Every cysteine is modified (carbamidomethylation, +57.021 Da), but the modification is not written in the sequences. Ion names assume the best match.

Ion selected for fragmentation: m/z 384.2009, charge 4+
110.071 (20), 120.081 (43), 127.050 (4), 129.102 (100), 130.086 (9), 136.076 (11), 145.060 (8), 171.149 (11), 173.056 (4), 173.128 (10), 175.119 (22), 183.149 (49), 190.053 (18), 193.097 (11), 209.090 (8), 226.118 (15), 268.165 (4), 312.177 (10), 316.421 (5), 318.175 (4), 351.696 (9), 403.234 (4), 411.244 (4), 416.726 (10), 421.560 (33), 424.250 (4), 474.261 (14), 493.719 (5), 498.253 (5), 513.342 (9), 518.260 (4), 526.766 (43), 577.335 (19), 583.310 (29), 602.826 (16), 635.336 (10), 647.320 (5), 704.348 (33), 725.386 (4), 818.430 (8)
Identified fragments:
  110.071 Imm-H
  120.081 Imm-F
  136.076 Imm-Y
  145.060 a2
  173.056 b2
  175.119 y1
  268.165 internal-PIG
  312.177 y2
  316.421 y11 4+
  416.726 y7 2+
  421.560 y11 3+
  498.253 y8 2+
  518.260 y9-NH3 2+
  526.766 y9 2+
  583.310 y10 2+
  704.348 y6
Call: DGVPIGYKGSTFHR (confidence 99%)
Modifications: none | Chemical formula: C69H104N20O20 | Monoisotopic mass: 1532.7736 Da | Mass error: +0.6 ppm | Matched intensity: 45% | Protein's organism: Homo sapiens | Neutral mass: 1532.774 Da | Residues whose order the peaks leave open: D1-G2, G9-F12

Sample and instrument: The sample was prepared from Homo sapiens. Sample conditions: clinical group: acute myeloid leukemia; method: Q Exactive LC-MS/MS. The protease here was trypsin. The peptide ions were fragmented by HCD.